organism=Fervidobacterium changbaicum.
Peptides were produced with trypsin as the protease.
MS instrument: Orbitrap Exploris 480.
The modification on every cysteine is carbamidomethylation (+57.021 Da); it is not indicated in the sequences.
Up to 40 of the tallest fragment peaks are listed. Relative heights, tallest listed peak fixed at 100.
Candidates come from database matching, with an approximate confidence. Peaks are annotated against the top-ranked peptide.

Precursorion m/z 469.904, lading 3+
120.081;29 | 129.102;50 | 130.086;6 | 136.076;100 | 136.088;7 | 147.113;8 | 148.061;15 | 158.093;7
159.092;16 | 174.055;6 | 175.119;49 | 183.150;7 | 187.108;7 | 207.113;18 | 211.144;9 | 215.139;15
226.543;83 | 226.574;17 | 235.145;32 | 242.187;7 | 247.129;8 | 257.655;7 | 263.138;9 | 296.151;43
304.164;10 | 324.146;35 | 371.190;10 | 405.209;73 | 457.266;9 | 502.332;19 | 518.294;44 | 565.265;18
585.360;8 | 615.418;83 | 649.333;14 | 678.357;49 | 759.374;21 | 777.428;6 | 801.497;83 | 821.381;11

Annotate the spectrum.
175.12: y1 +R
304.16: y2 +E
405.21: y3 +T
518.29: y4 +L
649.33: y5 +M
821.38: y7 +GD
242.19: b2 +IK
759.37: b7
158.09: y1-NH3

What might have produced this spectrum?
  IKDVMGDMLTER (prob. 0.99)

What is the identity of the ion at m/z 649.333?
Identity of m/z 649.333: y5 - the last 5 residues (MLTER), charge 1+.

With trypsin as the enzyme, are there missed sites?
1 missed, following K2.

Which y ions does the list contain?
y1, y2, y3, y4, y5 and y7.